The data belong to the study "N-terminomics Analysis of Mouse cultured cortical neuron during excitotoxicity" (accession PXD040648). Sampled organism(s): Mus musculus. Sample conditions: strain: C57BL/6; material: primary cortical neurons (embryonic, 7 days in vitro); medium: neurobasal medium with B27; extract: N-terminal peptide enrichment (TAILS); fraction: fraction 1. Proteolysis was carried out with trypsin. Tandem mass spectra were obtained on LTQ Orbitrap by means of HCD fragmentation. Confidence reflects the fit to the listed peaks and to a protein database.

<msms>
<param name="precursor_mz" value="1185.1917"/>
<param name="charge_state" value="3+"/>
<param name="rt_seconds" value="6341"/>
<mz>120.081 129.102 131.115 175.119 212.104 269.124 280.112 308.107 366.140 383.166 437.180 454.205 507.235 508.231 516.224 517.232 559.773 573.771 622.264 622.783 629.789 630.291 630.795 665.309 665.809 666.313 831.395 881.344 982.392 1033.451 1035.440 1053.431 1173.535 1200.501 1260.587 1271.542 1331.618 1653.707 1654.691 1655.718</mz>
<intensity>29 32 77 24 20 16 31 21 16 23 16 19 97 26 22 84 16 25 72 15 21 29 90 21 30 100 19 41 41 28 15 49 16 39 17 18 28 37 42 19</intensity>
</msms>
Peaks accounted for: y1 +R at 175.12, y4 +ATC(+57.02) at 507.24, y5 +D at 622.26, y8 +GSD at 881.34, y9 +T at 982.39, y10 +A at 1053.43, y11 +F at 1200.50, y12 +A at 1271.54, y16 at 1653.71, int. PNG at 269.12, int. PNGN at 383.17, int. PNGNA at 454.21, imm F at 120.08
Match: (+32.06)-QTFTGHESDINAIC(+57.02)FFPNGNAFATGSDDATC(+57.02)R
Confidence in the match: tentative
Observed mass: 3552.553 Da